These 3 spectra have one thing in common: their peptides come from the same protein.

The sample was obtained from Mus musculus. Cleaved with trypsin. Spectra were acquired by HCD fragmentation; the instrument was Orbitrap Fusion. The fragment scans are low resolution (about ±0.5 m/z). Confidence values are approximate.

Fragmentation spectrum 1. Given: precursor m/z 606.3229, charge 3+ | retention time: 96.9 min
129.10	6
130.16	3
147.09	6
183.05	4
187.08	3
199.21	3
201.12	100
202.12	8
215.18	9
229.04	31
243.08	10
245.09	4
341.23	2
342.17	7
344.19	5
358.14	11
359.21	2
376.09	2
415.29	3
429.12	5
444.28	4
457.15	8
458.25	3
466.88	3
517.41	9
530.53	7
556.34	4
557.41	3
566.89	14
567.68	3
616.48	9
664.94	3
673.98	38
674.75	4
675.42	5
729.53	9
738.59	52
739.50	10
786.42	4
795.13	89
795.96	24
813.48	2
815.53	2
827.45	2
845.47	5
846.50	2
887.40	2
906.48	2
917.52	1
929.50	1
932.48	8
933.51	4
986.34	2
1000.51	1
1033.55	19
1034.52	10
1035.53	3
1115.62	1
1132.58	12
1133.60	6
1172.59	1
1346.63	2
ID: DILEDVVTSAVKEAAEK
Confidence in the match: secure, 99%
Peak assignments:
y1-H2O 129.10
y1 147.09
a2 201.12
b2 229.04
b3 342.17
y9^2 466.88
y10^2 517.41
y11^2 566.89
y12^2 616.48
y13-H2O^2 664.94
y13^2 673.98
y6 675.42
y14-H2O^2 729.53
y14^2 738.59
y15^2 795.13
y8 845.47
y8+i 846.50
y9 932.48
y9+i 933.51
y10 1033.55
y10+i 1034.52
y11 1132.58
y11+i 1133.60
y13 1346.63

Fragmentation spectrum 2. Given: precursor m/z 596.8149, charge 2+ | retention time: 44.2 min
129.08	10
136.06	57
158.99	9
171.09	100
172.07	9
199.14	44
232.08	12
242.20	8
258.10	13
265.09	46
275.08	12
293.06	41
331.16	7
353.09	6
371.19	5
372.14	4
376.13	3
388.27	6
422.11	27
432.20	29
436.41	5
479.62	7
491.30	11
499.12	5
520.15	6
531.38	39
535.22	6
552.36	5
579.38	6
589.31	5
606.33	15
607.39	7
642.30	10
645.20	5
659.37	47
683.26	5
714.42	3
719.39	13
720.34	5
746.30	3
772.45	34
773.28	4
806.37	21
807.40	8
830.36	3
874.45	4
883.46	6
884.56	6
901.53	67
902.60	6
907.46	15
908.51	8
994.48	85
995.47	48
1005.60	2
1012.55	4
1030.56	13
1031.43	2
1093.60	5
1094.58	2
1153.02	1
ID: VVSTSLDCLQK
Confidence in the match: secure, 99%
Peak assignments:
y1-H2O 129.08
a2 171.09
b2 199.14
a3 or y2-NH3 258.10
y2 275.08
y3-NH3 371.19
y3 388.27
y4 491.30
y5-NH3 589.31
y5 606.33
y5+i 607.39
y6 719.39
y6+i 720.34
y7 806.37
y7+i 807.40
y8 907.46
y8+i 908.51
y9 994.48
y9+i 995.47
y10 1093.60
y10+i 1094.58

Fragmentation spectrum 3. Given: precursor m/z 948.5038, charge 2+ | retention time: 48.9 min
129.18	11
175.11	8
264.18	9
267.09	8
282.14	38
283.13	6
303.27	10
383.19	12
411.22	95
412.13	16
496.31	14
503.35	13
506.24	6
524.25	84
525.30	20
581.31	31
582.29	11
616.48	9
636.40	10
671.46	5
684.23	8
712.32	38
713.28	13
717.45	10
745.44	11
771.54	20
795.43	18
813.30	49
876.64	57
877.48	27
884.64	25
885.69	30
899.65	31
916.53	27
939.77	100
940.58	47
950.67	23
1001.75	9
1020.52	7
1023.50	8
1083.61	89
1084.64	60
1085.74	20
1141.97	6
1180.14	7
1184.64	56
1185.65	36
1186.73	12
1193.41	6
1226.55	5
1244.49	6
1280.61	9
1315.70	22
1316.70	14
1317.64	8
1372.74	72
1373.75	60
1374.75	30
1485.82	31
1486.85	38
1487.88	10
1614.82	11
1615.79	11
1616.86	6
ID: SGHELGMTPLQELSLRK
Confidence in the match: secure, 99%
Peak assignments:
y1-H2O 129.18
b3-H2O 264.18
b3 282.14
y2 303.27
a4 383.19
b4 411.22
b4+i 412.13
a5 496.31
y4 503.35
b5-H2O 506.24
b5 524.25
b5+i 525.30
b6 581.31
b6+i 582.29
y5 616.48
a7 684.23
b7 712.32
b7+i 713.28
y6 745.44
b8-H2O 795.43
b8 813.30
y15^2 876.64
p-H2O^2 939.77
b10 1023.50
y9 1083.61
y9+i 1084.64
y10 1184.64
y10+i 1185.65
b12 1280.61
y11 1315.70
y11+i 1316.70
y12 1372.74
y12+i 1373.75
y13 1485.82
y14 1614.82
y14+i 1615.79

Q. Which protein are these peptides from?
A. Brefeldin A-inhibited guanine nucleotide-exchange protein 2 (Arfgef2, A2A5R2).